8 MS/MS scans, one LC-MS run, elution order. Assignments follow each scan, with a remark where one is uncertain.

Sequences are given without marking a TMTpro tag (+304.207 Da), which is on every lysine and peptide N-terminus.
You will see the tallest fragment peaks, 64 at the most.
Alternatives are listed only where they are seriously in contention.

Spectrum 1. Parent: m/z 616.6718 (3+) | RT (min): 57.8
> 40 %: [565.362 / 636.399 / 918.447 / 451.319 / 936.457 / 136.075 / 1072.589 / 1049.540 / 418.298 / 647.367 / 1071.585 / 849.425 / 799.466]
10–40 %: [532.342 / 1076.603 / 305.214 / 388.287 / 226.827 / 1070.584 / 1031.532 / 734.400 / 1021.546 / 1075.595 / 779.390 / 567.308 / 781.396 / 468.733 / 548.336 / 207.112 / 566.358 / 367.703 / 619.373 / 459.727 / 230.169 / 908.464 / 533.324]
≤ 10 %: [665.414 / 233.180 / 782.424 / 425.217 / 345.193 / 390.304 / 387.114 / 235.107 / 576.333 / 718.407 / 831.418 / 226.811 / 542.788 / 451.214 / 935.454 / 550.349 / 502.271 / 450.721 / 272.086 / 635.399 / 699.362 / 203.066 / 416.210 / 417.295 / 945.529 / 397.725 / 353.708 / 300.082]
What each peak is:
451.319,y1
565.362,y2
636.399,y3
799.466,y4
418.298,b1
532.342,b2
647.367,b3
734.400,b4
849.425,b5
936.457,b6
1049.540,b7
548.336,y2-NH3
831.418,b5-H2O
918.447,b6-H2O
1031.532,b7-H2O
390.304,a1
619.373,a3
908.464,a6
1021.546,a7
203.066,int. N[+0.9840]S
207.112,int. YA-CO
235.107,int. YA
136.075,immonium Y
305.214,intact tag
Putative peptide: INN[+0.9840]SDSLYANK (0.80) or IN[+0.9840]NSDSLYANK (0.15)

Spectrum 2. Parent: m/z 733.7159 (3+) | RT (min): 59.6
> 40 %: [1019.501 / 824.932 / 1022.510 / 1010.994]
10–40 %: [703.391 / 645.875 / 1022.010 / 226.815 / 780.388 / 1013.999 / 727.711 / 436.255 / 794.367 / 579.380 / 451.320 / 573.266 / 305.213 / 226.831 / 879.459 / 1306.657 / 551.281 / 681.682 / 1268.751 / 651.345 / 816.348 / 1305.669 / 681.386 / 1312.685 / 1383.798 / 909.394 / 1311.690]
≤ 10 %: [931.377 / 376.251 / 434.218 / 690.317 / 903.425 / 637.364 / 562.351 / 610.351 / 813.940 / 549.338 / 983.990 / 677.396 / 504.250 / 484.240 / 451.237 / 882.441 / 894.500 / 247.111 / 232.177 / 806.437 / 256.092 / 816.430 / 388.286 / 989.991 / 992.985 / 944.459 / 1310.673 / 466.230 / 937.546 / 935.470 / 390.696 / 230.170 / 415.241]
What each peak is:
703.391,y10++
824.932,y13++
882.441,y14++
436.255,b1
551.281,b2
794.367,b5
931.377,b6
727.711,parent-H2O+++
305.213,intact tag
Putative peptide: MDGADDKTVVGASFR and a sodium ion in place of a proton (+21.982 Da), position not fixed by the fragments (0.40) or anything else (0.60)

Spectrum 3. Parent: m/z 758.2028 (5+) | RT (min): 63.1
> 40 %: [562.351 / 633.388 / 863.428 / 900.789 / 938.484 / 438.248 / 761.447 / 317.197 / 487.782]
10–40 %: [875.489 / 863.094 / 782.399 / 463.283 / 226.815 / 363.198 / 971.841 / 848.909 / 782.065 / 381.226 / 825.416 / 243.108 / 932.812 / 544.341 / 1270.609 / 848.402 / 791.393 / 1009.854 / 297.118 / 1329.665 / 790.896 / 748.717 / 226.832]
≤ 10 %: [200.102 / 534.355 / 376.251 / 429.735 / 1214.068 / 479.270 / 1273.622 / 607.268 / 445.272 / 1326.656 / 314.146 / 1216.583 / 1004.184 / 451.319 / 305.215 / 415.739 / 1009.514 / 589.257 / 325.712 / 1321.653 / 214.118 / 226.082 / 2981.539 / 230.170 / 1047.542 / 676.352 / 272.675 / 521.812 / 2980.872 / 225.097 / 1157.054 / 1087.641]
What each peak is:
363.198,y3
607.268,y5
790.896,y12++
848.402,y13++
782.065,y16+++
863.094,y18+++
900.789,y19+++
938.484,y20+++
1009.514,y22+++
376.251,b1
463.283,b2
562.351,b3
633.388,b4
761.447,b5
875.489,b6
1087.641,b8
589.257,y5-H2O
445.272,b2-H2O
544.341,b3-H2O
534.355,a3
200.102,int. AQ
214.118,int. NV
243.108,int. QN
314.146,int. AQN
305.215,intact tag
782.399,y16+++ isotope
791.393,y12++ isotope
848.909,y13++ isotope
863.428,y18+++ isotope
1009.854,y22+++ isotope
Putative peptide: ASVAQNVILNETKDDATGNKT[-18.0106]DEDSTR (0.35) or ASVAQNVILNETKDDATGNKTD[-18.0106]EDSTR (0.35) or ASVAQNVILNETKDDAT[-18.0106]GNKTDEDSTR (0.15) or anything else (0.15)

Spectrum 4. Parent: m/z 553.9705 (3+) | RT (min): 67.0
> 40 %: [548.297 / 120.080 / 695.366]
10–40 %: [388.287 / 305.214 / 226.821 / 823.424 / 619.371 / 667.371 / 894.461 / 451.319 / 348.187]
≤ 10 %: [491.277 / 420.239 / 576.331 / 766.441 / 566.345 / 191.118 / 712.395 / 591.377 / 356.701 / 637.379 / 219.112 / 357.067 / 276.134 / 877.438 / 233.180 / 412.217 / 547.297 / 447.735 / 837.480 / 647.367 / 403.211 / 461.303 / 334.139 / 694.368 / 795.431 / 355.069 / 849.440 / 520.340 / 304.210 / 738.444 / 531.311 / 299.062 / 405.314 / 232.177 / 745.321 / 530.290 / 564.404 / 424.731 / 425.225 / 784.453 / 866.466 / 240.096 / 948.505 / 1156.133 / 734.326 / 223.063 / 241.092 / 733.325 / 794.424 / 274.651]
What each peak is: no ion series assigned
Putative peptide: no peptide assigned

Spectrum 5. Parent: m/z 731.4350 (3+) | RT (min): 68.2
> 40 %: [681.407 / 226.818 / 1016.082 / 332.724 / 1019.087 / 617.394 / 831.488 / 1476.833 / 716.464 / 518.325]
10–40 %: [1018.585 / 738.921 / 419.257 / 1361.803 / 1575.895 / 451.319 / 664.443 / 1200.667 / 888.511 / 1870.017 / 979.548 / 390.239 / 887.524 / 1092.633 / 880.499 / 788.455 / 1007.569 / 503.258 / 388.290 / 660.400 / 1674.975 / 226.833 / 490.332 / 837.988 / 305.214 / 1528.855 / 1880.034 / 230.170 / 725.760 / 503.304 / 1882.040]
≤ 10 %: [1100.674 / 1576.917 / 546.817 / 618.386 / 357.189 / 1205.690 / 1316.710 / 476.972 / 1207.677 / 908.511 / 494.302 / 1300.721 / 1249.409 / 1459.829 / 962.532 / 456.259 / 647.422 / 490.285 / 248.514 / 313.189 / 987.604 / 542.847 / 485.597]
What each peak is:
451.319,y1
664.443,y3
332.724,y3++
390.239,y4++
908.511,y5
979.548,y6
1092.633,y7
546.817,y7++
1361.803,y10
681.407,y10++
1476.833,y11
738.921,y11++
1575.895,y12
788.455,y12++
1674.975,y13
837.988,y13++
887.524,y14++
419.257,b1
518.325,b2
617.394,b3
716.464,b4
831.488,b5
888.511,b6
1528.855,b12
647.422,y3-NH3
490.332,a2
725.760,parent-NH3+++
305.214,intact tag
Putative peptide: NVVVN[+0.9840]GLVLAEDGRK (0.99)

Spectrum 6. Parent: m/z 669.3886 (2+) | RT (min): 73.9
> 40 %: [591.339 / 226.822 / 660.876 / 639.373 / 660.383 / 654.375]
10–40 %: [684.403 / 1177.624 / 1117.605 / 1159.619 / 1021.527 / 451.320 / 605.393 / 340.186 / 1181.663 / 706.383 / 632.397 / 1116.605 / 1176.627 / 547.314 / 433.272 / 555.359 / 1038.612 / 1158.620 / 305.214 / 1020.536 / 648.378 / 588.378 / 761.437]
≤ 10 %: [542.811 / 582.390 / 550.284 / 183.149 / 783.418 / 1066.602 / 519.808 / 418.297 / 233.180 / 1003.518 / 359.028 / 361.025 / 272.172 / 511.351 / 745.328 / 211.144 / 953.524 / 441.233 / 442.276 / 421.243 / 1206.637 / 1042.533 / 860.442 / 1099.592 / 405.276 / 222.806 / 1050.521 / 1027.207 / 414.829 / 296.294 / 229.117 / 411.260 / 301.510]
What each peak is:
272.172,y2
442.276,y4
555.359,y5
684.403,y6
418.297,b1
654.375,b3
783.418,b4
953.524,b6
1066.602,b7
1038.612,a7
660.383,parent-H2O++
660.876,parent-NH3++
305.214,intact tag
Putative peptide: IVDEIGLPR and a sodium ion in place of a proton (+21.982 Da), position not fixed by the fragments (0.90)

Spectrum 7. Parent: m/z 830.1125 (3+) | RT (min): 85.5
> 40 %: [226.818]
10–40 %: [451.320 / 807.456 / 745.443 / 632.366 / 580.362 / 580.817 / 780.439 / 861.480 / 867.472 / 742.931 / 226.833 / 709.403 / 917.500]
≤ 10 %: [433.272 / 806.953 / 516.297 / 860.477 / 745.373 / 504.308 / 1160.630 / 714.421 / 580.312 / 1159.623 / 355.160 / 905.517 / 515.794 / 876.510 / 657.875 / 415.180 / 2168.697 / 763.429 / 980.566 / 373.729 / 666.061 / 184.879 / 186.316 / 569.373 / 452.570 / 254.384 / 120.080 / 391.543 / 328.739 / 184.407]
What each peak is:
451.320,y1
580.362,y2
709.403,y3
780.439,y4
867.472,y5
433.272,b1
504.308,b2
632.366,b3
860.477,b5
917.500,b6
1159.623,b8
415.180,int. N[+0.9840]GLE
120.080,immonium F
1160.630,b8 isotope
Putative peptide: QAQIN[+0.9840]GLEMAFLSAEEK (0.99)

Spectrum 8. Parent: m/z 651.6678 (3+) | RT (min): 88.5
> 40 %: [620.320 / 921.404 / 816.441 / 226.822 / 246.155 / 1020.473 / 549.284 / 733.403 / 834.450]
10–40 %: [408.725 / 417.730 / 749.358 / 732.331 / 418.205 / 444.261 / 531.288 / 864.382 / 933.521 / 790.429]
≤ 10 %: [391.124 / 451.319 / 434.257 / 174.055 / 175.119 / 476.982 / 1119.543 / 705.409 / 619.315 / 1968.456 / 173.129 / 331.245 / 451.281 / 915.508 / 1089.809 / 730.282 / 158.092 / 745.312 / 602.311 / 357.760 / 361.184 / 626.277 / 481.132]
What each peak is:
175.119,y1
246.155,y2
361.184,y3
418.205,y4
531.288,y5
749.358,y6
864.382,y7
921.404,y8
1020.473,y9
1119.543,y10
434.257,b1
549.284,b2
620.320,b3
733.403,b4
834.450,b5
933.521,b6
158.092,y1-NH3
732.331,y6-NH3
602.311,b3-H2O
816.441,b5-H2O
915.508,b6-H2O
705.409,a4
391.124,int. GDW[+31.9898]
Putative peptide: EDALTVVGDW[+31.9898]LGDAR (0.90)

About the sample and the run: The peptides result from digestion with trypsin. MS instrument: Orbitrap Fusion Lumos.